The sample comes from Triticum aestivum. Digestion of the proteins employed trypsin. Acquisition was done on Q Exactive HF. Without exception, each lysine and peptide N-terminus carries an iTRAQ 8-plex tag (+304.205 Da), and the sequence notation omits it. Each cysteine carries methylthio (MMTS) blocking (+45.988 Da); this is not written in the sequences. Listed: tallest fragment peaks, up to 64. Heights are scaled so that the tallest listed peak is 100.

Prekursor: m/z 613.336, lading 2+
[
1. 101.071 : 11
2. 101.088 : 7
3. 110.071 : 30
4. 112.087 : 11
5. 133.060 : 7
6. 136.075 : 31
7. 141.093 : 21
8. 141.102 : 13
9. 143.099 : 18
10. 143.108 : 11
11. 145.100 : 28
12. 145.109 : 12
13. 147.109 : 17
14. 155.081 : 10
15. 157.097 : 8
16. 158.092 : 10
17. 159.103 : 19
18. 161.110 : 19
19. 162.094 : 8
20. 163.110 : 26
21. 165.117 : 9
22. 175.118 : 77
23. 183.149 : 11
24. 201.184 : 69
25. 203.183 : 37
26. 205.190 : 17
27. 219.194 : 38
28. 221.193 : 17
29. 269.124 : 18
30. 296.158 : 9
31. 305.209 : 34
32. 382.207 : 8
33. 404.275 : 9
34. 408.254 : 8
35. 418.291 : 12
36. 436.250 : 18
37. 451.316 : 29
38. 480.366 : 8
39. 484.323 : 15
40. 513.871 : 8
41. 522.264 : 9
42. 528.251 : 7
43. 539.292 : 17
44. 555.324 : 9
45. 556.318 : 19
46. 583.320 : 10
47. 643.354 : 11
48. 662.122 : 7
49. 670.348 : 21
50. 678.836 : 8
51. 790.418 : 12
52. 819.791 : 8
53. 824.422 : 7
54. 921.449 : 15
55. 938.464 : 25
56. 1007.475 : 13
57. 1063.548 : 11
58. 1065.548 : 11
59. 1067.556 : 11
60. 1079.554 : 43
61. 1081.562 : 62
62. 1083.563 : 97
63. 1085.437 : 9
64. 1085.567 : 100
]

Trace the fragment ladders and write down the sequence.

Taking the precursor at m/z 613.336 with its charge of 2+, we get a neutral mass of 1224.657 Da.

Start at 19.018 (water plus a proton) and follow the y series from the C-terminus:
y1 175.118: +156.100 = R
y? 556.318: +381.200 = a gap, not read here
y? 643.354: +87.036 = S
y? 790.418: +147.064 = F
What is left from the last y ion to MH+: 435.25 = M with the terminal +304.21

Stepping through the b ions from the N-terminus, beginning from a proton (1.007):
b1 436.250: +435.243 = M with the terminal +304.21
b2 583.320: +147.070 = F
b3 670.348: +87.028 = S
b5 824.422: +154.074 = possibly G + P (order not shown)
b6 938.464: +114.042 = N
Going from the last b ion to the whole peptide (MH+ minus water): 269.19 = possibly L/I + R (order not shown)

b 938.464 plus y 175.118 differs from the neutral mass plus two protons by 113.09 = L/I

That gives MFS<gap 154.074>NLR; these steps do not settle the rest. L stands for leucine or isoleucine, which have the same mass.

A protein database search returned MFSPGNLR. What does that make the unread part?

154.074 Da is PG, whose residues add up to 154.074.
Calculated mass 1224.659 Da; observed 1224.657 Da.

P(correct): 99%
Interpreted peaks: y1 = 175.118, y5 = 556.318, y6 = 643.354, y7 = 790.418, b1 = 436.250, b2 = 583.320, b3 = 670.348, b5 = 824.422, b6 = 938.464, y1-NH3 = 158.092, y5-NH3 = 539.292, b6-NH3 = 921.449, a1 = 408.254, a2 = 555.324, Imm-R-NH3 = 112.087, tag ion = 305.209